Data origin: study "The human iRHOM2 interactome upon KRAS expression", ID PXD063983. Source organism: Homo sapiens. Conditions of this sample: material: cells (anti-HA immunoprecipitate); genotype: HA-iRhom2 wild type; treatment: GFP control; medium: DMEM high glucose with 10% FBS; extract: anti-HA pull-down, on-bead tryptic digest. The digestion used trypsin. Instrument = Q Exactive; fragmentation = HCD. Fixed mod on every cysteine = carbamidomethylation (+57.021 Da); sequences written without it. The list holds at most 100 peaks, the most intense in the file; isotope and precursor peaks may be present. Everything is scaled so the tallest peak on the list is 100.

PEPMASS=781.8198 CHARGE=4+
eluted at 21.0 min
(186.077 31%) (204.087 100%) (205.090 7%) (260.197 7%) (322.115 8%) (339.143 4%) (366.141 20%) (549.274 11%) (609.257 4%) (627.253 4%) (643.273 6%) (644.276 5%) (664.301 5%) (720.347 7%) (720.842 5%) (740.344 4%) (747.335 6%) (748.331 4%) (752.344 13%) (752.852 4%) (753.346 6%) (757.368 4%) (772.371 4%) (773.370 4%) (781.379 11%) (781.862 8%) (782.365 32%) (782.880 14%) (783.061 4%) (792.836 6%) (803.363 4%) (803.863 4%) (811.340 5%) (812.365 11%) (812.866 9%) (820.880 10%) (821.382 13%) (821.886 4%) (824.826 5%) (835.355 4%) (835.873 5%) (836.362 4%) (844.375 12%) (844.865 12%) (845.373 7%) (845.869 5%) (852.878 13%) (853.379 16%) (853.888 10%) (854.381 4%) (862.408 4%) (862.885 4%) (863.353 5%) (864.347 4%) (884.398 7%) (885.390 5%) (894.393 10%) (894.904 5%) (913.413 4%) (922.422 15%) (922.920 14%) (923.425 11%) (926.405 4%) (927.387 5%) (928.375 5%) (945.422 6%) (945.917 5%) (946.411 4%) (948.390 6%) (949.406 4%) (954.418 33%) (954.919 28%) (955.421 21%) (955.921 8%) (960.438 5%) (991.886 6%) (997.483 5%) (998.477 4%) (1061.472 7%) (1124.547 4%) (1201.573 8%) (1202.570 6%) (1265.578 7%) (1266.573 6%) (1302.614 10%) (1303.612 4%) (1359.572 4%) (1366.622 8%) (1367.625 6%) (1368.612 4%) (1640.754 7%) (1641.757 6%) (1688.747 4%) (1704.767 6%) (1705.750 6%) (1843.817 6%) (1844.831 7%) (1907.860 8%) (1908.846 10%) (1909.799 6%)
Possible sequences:
- SN[Glycan:HexNAc3Hex5]HTGFLHM[Oxidation]DCEIK 90%
PTMs: an N-glycan of composition HexNAc3Hex5 on N2 and oxidation on M9; Intensity explained: 52%; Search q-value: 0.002; From protein: Inactive rhomboid protein 2 (RHBDF2, Q6PJF5); Location: 583-596; Taxon: Homo sapiens; Measured neutral mass: 3123.250 Da; Residues whose order the peaks leave open: S1-N2, G5-F6, C11-E12, I13-K14
Annotated peaks: 186.077 HexNAc-H2O, 204.087 HexNAc, 205.090 HexNAc+i, 260.197 y2, 322.115 b3-NH3, 339.143 b3, 366.141 HexHexNAc, 549.274 y4, 627.253 b6-NH3, 664.301 y5, 720.347 y12-CH4SO^2, 720.842 y12-CH4SO^2+i, 740.344 b7-NH3, 747.335 y6-CH4SO, 752.344 y12^2, 752.852 y12^2+i, 757.368 b7, 811.340 y6, 852.878 Y0^2, 853.379 Y0^2+i, 884.398 y7-CH4SO, 948.390 y7, 954.418 Y1^2, 954.919 Y1^2+i, 955.421 Y1^2+2i, 955.921 Y1^2+3i, 997.483 y8-CH4SO, 998.477 y8-CH4SO+i, 1061.472 y8, 1201.573 y10-CH4SO, 1202.570 y10-CH4SO+i, 1265.578 y10, 1266.573 y10+i, 1302.614 y11-CH4SO, 1303.612 y11-CH4SO+i, 1366.622 y11, 1367.625 y11+i, 1704.767 Y0, 1907.860 Y1